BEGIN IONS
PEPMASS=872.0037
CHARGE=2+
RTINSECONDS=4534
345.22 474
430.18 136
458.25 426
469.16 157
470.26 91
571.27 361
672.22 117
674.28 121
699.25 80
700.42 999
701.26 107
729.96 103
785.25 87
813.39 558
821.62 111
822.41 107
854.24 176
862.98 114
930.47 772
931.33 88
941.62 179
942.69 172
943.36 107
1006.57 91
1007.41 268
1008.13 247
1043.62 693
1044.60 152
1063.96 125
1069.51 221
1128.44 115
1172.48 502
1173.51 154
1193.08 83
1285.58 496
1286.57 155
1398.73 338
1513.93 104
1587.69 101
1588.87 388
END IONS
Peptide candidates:
* [TMT6plex]-DILEIGAQWSILR (confident)
Chemical formula: C77[13C]4H132N19[15N]O22; Monoisotopic mass: 1741.9930 Da; Matched intensity: 71%; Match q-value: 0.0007; From protein: 26S proteasome non-ATPase regulatory subunit 8 (PSMD8, P48556); Location: 146-158; Organism: Homo sapiens; Residues the ladder does not order: G6-A7, W9-R13
Ions assigned:
  700.42 b(4)
  930.47 y(8)
  1043.62 y(9)
  813.39 b(5)
  1172.48 y(10)
  1285.58 y(11)
  345.22 b(1)
  458.25 b(2)
  571.27 b(3)
  1398.73 y(12)
  1069.51 b(8)
  941.62 b(7)
  1286.57 y(11) iso1
  1173.51 y(10) iso1
  1044.60 y(9) iso1
  430.18 a(2)
  674.28 y(5)
  862.98 precursor-H2O++
  701.26 b(4) iso1
  931.33 y(8) iso1

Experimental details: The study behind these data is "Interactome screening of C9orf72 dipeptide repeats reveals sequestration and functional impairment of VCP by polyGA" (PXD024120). The sample material stems from Homo sapiens. Sample details: strain: HEK293T; material: cells; extract: streptavidin pull-down of biotinylated proteins; mixed conditions: BioID2 alone, BioID2-polyGP, -polyGA, -polyPA, -polyGR, -polyPR, pools. Proteins were digested with trypsin. Instrument: Orbitrap Fusion Lumos; fragmentation: CID. Fragments were measured at unit resolution, so match them within 0.5 m/z.